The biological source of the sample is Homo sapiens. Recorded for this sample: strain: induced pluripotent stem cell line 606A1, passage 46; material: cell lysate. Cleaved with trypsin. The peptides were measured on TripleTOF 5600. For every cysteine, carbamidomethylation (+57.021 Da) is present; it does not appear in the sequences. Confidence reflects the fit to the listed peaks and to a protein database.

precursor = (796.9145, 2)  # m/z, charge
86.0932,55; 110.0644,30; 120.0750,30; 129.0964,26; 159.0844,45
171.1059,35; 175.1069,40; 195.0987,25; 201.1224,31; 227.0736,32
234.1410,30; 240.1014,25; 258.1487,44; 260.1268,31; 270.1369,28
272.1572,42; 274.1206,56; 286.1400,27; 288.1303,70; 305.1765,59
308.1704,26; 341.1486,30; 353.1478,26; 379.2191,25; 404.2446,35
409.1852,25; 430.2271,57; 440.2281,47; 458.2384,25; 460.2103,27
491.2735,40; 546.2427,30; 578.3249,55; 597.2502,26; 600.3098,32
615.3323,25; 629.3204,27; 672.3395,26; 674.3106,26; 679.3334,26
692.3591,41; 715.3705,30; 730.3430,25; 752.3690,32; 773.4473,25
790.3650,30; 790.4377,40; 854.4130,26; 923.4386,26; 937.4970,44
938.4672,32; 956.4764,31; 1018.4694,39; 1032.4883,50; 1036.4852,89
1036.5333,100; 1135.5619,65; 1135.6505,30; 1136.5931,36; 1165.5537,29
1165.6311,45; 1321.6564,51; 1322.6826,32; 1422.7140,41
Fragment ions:
m/z 1036.5333: y10
m/z 1135.5619: y11
m/z 305.1765: y3
m/z 578.3249: y6
m/z 86.0932: Imm-L/I
m/z 1321.6564: y12
m/z 440.2281: b4-18
m/z 272.1572: b3
m/z 1422.7140: y13
m/z 491.2735: y5
m/z 404.2446: y4
m/z 234.1410: y2
m/z 672.3395: b6
m/z 458.2384: b4
Rank 1: VATWVDETLSSVASK [probable]
Elemental formula: C70H113N17O25
Theoretical neutral mass: 1591.8094 Da
Intensity explained: 28%
Bond coverage: 10 of 14
Taxon: Homo sapiens